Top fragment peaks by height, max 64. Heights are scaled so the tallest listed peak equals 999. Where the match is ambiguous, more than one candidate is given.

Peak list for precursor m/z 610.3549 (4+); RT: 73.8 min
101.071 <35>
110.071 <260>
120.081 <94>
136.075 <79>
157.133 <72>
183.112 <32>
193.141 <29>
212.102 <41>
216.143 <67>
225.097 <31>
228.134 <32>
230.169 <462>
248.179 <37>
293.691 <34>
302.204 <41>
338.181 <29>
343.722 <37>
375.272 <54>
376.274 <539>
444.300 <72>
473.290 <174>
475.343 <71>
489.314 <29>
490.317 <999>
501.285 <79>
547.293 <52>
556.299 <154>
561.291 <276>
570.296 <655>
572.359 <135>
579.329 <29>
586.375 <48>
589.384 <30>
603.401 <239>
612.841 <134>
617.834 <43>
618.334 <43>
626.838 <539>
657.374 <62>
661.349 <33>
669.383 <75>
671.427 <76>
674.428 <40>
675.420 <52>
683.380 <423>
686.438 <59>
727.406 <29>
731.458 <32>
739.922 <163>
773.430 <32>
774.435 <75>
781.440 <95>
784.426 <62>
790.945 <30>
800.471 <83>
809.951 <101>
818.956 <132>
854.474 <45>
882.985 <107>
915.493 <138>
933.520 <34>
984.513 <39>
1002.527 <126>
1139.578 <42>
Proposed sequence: (tmt)-TIQVEN(deam)SHLILTGAGALNK(tmt)
Assignment confidence: 0.99
Molecular formula: C102[13C]8H186N26[15N]2O33; Theoretical neutral mass: 2437.3946 Da; Mass error: -1.7 ppm; Matched intensity: 79%; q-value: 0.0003; Source protein: Acetyl-CoA carboxylase 1 (Acaca, Q5SWU9); Taxon: Mus musculus; Observed mass: 2437.390 Da; Order not shown by the fragments: T1-I2, T12-G13
Assigned peaks:
376.274: y1 +K(tmt)
490.317: y2 +N
603.401: y3 +L
302.204: y3 2+
731.458: y5 +GA
444.300: b2 +(tmt)-TI
572.359: b3 +Q
671.427: b4 +V
800.471: b5 +E
915.493: b6 +N(deam)
1002.527: b7 +S
1139.578: b8 +H
570.296: b8 2+
626.838: b9 2+ +L
683.380: b10 2+ +I
739.922: b11 2+ +L
818.956: b13 2+ +TG
854.474: b14 2+ +A
882.985: b15 2+ +G
473.290: y2-NH3
586.375: y3-NH3
293.691: y3-NH3 2+
984.513: b7-H2O
561.291: b8-H2O 2+
617.834: b9-H2O 2+
781.440: b12-H2O 2+
809.951: b13-H2O 2+
225.097: internal-SH
228.134: internal-QV
338.181: internal-SHL
101.071: Imm-Q
110.071: Imm-H
230.169: tag ion
618.334: b9-H2O 2+ iso1

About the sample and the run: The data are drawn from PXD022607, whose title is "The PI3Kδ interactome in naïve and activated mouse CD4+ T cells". Organism(s): Mus musculus. Experimental condition: material: CD4+ T cell blasts; extract: streptavidin affinity purification; mixed: p110δ-AviTag vs control pull-down, unstimulated vs TCR-stimulated. The sample was digested using trypsin. Spectra from Q Exactive Plus, fragmentation method HCD.